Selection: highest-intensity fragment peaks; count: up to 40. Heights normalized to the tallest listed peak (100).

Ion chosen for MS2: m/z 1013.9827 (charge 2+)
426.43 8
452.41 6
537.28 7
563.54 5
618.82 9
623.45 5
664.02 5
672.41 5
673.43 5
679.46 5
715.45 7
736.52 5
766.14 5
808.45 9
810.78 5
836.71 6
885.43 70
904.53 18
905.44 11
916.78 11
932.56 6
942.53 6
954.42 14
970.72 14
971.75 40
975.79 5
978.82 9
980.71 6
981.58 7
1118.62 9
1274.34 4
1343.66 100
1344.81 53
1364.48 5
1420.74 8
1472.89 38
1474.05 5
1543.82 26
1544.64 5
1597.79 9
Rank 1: EEPKAEPEAAAPAEETTTR
Reliability: 99%
PTMs: none; Molecular formula: C84H135N23O35; Monoisotopic mass: 2025.9491 Da; Error: +0.9 ppm; Cleavages seen: 9 of 18; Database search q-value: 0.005; Protein match: Salt stress root protein RS1 (LOC123077887, A0A3B6GU98); Location: 133-151; Observed mass: 2025.951 Da; Residues the ladder does not order: P7-A9, P12-A13, E15-R19
Peak annotations: 1343.66 (y13); 885.43 (y17++); 1344.81 (y13 isotope); 1472.89 (y14); 1543.82 (y15); 904.53 (y8); 905.44 (y8 isotope); 1420.74 (b14); 981.58 (b9); 537.28 (b5-H2O); 836.71 (y16++); 672.41 (y13++); 1474.05 (y14 isotope); 1544.64 (y15 isotope); 736.52 (y6)

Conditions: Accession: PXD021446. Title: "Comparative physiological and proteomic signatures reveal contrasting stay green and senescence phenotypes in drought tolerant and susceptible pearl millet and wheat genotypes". Species listed for the study: Triticum aestivum and [Pennisetum] glaucum subsp. monodii. Conditions of this sample: extract: total protein, SDS-PAGE pre-fractionated, in-gel tryptic digest. Cleaved with trypsin. Spectra were recorded on LTQ Orbitrap Elite using CID fragmentation. Fragments were measured at unit resolution, so match them within 0.5 m/z.